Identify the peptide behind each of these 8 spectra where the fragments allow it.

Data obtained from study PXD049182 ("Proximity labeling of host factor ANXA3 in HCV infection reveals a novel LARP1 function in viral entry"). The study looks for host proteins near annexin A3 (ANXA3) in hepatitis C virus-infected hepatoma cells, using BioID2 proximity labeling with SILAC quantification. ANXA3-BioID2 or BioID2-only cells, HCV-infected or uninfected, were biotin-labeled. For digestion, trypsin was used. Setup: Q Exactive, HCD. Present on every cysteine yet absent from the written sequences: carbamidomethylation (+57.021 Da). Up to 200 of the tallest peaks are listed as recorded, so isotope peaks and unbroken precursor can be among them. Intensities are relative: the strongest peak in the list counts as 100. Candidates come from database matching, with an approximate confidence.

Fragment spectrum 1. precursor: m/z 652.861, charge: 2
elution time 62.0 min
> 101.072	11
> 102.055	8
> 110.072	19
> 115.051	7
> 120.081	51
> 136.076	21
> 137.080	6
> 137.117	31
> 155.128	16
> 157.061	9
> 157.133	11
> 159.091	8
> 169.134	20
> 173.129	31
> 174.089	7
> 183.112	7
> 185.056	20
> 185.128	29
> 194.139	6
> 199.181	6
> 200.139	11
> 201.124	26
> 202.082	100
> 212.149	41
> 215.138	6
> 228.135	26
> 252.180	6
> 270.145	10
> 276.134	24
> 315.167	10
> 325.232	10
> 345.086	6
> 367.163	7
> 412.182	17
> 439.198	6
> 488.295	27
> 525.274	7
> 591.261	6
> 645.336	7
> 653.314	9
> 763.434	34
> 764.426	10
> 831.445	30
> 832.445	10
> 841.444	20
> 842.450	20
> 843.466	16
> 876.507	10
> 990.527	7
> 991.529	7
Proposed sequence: SNLNIFQYIGK(+8) [99%]
Assignments: {"101.07": "Q immonium", "120.08": "F immonium", "136.08": "Y immonium", "137.08": "Y immonium 13C", "137.12": "y1-H2O", "155.13": "y1", "174.09": "a2", "185.06": "b2-NH3", "194.14": "y2-H2O", "200.14": "internal NL-CO", "202.08": "b2", "212.15": "y2", "228.14": "internal NL", "276.13": "internal FQ", "315.17": "b3", "325.23": "y3", "412.18": "b4-NH3", "439.20": "internal FQY", "488.30": "y4", "525.27": "b5-NH3", "763.43": "y6", "876.51": "y7"}

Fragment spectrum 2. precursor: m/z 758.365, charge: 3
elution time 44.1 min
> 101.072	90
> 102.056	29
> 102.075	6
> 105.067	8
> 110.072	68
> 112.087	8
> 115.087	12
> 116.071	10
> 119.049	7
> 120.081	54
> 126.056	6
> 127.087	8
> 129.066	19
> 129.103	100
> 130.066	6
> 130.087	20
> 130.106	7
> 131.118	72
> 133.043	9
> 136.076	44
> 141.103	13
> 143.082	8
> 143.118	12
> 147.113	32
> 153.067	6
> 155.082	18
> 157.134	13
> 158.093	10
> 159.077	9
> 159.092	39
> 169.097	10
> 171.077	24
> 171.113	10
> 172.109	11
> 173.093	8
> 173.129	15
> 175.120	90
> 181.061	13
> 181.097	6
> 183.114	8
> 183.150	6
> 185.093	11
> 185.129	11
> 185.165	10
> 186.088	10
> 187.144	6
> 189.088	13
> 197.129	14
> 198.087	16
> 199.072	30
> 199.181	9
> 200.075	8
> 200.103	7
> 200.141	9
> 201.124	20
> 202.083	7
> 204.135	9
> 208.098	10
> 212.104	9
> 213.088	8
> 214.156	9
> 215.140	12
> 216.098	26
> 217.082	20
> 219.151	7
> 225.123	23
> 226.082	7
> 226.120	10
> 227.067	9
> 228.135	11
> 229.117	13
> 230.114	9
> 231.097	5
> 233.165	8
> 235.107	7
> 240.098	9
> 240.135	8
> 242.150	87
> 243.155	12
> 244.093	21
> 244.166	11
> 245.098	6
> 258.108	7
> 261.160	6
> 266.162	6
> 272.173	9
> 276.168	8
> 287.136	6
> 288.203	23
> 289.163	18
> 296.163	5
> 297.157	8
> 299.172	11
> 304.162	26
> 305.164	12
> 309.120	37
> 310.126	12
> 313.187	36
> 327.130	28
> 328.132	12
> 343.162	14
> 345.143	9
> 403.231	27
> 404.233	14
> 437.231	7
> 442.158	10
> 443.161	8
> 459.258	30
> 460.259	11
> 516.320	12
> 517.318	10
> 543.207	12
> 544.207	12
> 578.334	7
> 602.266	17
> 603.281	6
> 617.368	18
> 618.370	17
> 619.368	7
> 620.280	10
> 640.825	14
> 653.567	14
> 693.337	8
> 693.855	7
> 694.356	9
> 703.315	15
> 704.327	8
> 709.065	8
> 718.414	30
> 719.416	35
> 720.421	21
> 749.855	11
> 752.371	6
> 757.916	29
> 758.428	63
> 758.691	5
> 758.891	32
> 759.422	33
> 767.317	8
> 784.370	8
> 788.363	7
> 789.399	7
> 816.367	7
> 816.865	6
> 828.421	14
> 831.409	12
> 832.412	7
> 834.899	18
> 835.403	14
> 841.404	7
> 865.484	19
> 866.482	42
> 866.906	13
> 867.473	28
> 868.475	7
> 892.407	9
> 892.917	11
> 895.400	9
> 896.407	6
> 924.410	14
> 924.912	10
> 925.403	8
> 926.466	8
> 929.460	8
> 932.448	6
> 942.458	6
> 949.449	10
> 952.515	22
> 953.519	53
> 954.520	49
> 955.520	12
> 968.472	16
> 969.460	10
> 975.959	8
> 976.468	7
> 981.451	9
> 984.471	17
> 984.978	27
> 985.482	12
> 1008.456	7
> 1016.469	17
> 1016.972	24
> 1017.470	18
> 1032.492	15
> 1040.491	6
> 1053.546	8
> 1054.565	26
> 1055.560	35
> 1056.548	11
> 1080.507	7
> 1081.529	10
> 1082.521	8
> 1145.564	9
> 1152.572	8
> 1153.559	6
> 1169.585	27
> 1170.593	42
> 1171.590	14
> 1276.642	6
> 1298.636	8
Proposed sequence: LQALDTGWNELHKM(ox)W(ox)ENR [35%]
Assignments: {"101.07": "Q immonium", "102.06": "E immonium", "102.08": "Q immonium 13C", "110.07": "H immonium", "112.09": "R-NH3 immonium", "158.09": "y1-NH3", "159.09": "W immonium", "175.12": "y1", "214.16": "a2", "225.12": "b2-NH3", "242.15": "b2", "243.16": "b2 13C", "289.16": "y2", "296.16": "b3-NH3", "313.19": "b3", "602.27": "y4-H2O", "620.28": "y4", "703.32": "y5-CH4SO", "752.37": "precursor-H2O+++", "767.32": "y5", "784.37": "y12-CH4SO++", "816.37": "y12++", "816.87": "y12++ 13C", "831.41": "y6-CH4SO", "832.41": "y6-CH4SO 13C", "834.90": "y13-CH4SO++", "835.40": "y13-CH4SO++ 13C", "866.91": "y13++", "892.41": "y14-CH4SO++", "924.41": "y14++", "924.91": "y14++ 13C", "968.47": "y7-CH4SO", "984.47": "y16-CH4SO++", "984.98": "y16-CH4SO++ 13C", "985.48": "y16-CH4SO++ 13C2", "1016.47": "y16++", "1016.97": "y16++ 13C", "1017.47": "y16++ 13C2", "1080.51": "y17++", "1145.56": "y8"}

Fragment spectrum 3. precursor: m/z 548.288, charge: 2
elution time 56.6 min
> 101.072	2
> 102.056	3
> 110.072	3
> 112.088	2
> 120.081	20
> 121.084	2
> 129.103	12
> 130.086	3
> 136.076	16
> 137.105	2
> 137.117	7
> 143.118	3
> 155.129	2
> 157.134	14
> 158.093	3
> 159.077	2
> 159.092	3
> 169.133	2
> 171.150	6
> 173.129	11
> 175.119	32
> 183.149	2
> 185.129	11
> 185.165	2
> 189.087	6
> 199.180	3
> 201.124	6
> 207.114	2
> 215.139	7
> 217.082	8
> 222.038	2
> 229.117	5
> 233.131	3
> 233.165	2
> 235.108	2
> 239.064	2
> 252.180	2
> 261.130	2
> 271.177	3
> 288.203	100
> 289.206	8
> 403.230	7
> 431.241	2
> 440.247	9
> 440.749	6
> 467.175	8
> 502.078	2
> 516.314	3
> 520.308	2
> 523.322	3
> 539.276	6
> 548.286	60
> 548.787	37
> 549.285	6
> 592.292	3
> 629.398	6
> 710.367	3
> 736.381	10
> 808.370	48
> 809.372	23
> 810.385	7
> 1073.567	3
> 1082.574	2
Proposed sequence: SEIDLLDIR plus a sodium ion in place of a proton (+21.982 Da), site not determined [90%]
Assignments: {"102.06": "E immonium", "112.09": "R-NH3 immonium", "158.09": "y1-NH3", "175.12": "y1", "189.09": "a2", "201.12": "internal LD-CO", "217.08": "b2", "229.12": "internal LD", "271.18": "y2-NH3", "288.20": "y2", "289.21": "y2 13C", "403.23": "y3", "431.24": "y7-H2O++", "440.25": "y7++", "440.75": "y7++ 13C", "467.18": "b4", "516.31": "y4", "539.28": "precursor-H2O++", "548.29": "precursor++", "548.79": "precursor++ 13C", "549.29": "precursor++ 13C2", "629.40": "y5", "808.37": "b7", "809.37": "b7 13C"}

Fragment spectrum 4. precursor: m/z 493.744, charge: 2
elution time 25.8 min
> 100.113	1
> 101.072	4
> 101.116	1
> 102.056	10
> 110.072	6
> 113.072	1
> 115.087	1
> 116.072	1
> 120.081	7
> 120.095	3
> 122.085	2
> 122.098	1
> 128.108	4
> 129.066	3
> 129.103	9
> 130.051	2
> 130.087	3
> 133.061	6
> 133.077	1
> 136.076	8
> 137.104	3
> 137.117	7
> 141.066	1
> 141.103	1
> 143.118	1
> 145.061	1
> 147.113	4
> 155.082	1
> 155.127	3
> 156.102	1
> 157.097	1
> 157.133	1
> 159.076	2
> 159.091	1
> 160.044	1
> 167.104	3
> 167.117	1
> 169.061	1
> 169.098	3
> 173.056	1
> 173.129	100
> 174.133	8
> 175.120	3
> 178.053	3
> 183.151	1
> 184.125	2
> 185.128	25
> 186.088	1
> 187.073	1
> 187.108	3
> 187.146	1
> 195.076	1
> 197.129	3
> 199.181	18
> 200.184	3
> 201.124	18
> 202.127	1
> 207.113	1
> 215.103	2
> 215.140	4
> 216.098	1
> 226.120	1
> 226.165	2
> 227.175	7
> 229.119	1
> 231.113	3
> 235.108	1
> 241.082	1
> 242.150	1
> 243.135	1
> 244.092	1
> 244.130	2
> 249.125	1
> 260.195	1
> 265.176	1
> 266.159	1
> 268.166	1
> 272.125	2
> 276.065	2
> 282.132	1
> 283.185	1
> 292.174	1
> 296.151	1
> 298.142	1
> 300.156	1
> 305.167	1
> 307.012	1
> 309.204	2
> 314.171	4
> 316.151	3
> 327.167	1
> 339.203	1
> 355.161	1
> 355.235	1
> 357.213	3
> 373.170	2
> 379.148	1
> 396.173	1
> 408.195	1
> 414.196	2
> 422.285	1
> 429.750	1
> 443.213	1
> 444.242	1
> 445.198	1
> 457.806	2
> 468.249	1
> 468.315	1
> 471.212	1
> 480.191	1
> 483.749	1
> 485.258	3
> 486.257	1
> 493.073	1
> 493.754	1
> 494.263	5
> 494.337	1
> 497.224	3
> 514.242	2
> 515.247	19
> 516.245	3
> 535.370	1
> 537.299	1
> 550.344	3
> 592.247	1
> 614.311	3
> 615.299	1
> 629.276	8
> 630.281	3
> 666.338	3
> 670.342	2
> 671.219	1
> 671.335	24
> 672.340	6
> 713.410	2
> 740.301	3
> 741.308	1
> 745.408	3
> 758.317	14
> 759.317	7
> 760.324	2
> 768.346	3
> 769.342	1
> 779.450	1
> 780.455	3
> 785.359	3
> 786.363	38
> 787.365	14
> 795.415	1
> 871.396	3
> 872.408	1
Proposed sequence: SLDGVTNDR(+10) [99%]
Assignments: {"129.10": "internal GV-CO", "145.06": "internal DG-CO", "157.10": "internal GV", "167.12": "y1-H2O", "173.06": "internal DG", "173.13": "a2", "174.13": "a2 13C", "185.13": "y1", "201.12": "b2", "202.13": "b2 13C", "216.10": "internal TN", "229.12": "internal LD", "249.13": "y4-H2O++", "272.13": "internal DGV", "298.14": "b3-H2O", "300.16": "y2", "316.15": "b3", "327.17": "y6-H2O++", "355.16": "b4-H2O", "373.17": "b4", "414.20": "y3", "515.25": "y4", "516.25": "y4 13C", "614.31": "y5", "671.34": "y6", "672.34": "y6 13C", "768.35": "y7-H2O", "769.34": "y7-H2O 13C", "786.36": "y7", "787.37": "y7 13C"}

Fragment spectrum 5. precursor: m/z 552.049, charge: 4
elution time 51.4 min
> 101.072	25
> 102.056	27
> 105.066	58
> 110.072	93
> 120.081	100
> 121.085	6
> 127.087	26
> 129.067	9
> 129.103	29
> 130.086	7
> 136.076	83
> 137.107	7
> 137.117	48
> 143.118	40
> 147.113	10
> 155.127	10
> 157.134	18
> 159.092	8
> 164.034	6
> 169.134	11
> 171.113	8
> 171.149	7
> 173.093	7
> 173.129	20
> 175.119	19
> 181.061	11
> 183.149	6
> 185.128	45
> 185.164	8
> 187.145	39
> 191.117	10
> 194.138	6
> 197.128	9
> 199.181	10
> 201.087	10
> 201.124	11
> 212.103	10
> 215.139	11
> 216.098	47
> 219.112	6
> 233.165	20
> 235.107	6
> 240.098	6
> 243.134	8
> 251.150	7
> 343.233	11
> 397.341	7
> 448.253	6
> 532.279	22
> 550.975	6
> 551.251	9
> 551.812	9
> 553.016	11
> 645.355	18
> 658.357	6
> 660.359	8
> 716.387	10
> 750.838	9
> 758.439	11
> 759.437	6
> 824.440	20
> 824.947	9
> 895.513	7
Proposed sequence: SQQTISQLHSTVHLIEFAR(+10) [90%]
Assignments: {"101.07": "Q immonium", "102.06": "E immonium", "110.07": "H immonium", "120.08": "F immonium", "121.09": "F immonium 13C", "185.13": "y1", "216.10": "b2", "448.25": "y7++", "532.28": "y4", "645.36": "y5", "660.36": "y11++", "758.44": "y6", "759.44": "y6 13C", "824.44": "y14++", "824.95": "y14++ 13C", "895.51": "y7"}

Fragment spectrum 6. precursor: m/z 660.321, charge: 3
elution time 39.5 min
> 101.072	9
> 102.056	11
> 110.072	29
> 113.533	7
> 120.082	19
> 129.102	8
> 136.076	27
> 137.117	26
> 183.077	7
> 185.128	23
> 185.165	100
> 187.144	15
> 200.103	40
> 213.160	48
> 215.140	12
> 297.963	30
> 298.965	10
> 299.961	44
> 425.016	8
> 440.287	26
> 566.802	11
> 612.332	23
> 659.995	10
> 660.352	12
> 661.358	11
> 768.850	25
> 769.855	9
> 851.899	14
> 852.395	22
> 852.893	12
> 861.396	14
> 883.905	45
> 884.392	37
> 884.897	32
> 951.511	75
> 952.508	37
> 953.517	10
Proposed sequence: VLTEDEM(ox)GHPEIGDAIAR(+10) [90%]
Assignments: {"102.06": "E immonium", "110.07": "H immonium", "185.13": "y1", "185.17": "a2", "187.14": "internal LT-CO", "213.16": "b2", "215.14": "internal LT", "440.29": "y4", "612.33": "y6", "768.85": "y14++", "851.90": "y16-CH4SO++", "852.40": "y16-CH4SO++ 13C", "852.89": "y16-CH4SO++ 13C2", "883.91": "y16++", "951.51": "y9", "952.51": "y9 13C", "953.52": "y9 13C2"}

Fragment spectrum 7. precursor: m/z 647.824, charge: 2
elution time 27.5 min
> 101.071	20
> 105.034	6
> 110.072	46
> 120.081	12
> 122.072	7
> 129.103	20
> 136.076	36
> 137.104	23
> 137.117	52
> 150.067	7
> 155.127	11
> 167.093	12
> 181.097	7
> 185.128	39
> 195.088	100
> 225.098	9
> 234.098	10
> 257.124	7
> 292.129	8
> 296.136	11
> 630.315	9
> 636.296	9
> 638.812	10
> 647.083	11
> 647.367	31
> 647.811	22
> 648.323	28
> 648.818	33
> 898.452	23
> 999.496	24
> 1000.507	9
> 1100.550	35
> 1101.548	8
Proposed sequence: GHTTGLSLNNDR(+10) [75%]
Assignments: {"110.07": "H immonium", "167.09": "a2", "185.13": "y1", "195.09": "b2", "296.14": "b3", "636.30": "b7-H2O", "638.81": "precursor-H2O++", "898.45": "y8", "999.50": "y9", "1000.51": "y9 13C", "1100.55": "y10", "1101.55": "y10 13C"}

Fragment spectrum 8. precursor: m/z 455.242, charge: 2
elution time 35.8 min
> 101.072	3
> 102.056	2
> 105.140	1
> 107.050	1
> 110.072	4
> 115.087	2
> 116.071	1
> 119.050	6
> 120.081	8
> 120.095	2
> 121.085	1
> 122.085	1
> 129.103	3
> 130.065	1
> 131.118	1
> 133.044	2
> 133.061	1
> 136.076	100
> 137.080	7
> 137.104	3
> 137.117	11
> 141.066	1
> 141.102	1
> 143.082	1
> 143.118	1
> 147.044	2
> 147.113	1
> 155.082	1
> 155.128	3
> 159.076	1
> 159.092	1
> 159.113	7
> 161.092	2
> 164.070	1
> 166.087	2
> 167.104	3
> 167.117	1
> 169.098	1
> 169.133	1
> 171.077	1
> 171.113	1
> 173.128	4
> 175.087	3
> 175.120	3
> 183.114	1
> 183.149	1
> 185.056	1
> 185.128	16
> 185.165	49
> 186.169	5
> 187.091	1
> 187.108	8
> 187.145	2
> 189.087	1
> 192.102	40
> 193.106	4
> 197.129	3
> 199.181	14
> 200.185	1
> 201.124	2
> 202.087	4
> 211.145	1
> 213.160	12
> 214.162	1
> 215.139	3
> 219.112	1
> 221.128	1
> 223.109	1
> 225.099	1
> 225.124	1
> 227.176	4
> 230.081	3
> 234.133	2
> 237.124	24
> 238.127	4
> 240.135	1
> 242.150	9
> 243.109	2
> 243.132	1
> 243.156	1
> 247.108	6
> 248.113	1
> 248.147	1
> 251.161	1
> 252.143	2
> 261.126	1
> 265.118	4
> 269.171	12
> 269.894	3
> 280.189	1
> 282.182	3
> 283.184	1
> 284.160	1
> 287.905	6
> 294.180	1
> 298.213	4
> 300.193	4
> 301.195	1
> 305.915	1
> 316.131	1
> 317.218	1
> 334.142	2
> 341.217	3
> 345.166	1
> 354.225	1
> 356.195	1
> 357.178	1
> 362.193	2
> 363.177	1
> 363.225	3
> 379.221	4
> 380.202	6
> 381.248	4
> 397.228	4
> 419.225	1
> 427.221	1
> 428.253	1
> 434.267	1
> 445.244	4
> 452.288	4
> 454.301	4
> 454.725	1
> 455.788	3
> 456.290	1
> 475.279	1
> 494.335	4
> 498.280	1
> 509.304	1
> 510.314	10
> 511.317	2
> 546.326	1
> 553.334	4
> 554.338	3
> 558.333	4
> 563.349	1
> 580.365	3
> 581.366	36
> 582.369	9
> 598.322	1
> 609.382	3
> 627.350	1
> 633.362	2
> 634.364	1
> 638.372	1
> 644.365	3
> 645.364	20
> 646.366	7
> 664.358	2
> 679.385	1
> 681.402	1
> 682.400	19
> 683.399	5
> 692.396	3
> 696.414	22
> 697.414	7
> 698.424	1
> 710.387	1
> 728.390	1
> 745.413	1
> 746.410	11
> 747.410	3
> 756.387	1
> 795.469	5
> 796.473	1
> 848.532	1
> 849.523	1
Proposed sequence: YTSLM(ox)LR(+10) [95%]
Assignments: {"136.08": "Y immonium", "137.08": "Y immonium 13C", "167.12": "y1-H2O", "185.13": "y1", "237.12": "a2", "238.13": "a2 13C", "247.11": "b2-H2O", "248.11": "b2-H2O 13C", "265.12": "b2", "298.21": "y2", "334.14": "b3-H2O", "381.25": "y3-CH4SO", "445.24": "y3", "494.34": "y4-CH4SO", "558.33": "y4", "581.37": "y5-CH4SO", "582.37": "y5-CH4SO 13C", "627.35": "y5-H2O", "645.36": "y5", "646.37": "y5 13C", "728.39": "y6-H2O", "746.41": "y6", "747.41": "y6 13C"}